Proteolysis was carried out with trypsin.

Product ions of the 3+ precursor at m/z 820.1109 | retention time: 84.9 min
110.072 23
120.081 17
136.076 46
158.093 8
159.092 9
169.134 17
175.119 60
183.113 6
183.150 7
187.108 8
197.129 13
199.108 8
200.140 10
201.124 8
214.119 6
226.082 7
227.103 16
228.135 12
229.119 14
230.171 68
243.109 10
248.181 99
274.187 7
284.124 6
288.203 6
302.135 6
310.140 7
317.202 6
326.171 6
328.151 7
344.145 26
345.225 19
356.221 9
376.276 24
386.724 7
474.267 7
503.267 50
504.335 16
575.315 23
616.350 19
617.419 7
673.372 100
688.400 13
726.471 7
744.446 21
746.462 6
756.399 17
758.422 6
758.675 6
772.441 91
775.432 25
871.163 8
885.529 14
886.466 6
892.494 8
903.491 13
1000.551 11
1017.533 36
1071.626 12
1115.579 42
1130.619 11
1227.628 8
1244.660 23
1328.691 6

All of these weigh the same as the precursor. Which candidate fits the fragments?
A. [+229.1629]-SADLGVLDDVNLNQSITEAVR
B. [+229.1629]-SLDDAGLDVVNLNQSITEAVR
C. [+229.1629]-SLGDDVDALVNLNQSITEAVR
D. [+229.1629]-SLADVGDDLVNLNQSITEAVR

A: [+229.1629]-SADLGVLDDVNLNQSITEAVR.

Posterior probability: 0.99
Interpreted peaks: y1-NH3 (158.09), y1 (175.12), internal-SI-H2O (183.11), internal-NL-CO (200.14), internal-SI (201.12), internal-VN (214.12), internal-NL (228.14), internal-DL (229.12), intact tag (230.17), internal-NQ (243.11), y2 (274.19), internal-TEA-H2O (284.12), internal-TEA (302.14), b1 (317.20), internal-LDD (344.15), y3 (345.23), y4 (474.27), b3 (503.27), y5 (575.32), b4 (616.35), b5 (673.37), y6 (688.40), a6 (744.45), b6 (772.44), y7 (775.43), b7 (885.53), y8-NH3 (886.47), y8 (903.49), b8 (1000.55), y9 (1017.53), b9 (1115.58), y10 (1130.62), y11-NH3 (1227.63), y11 (1244.66), b11 (1328.69)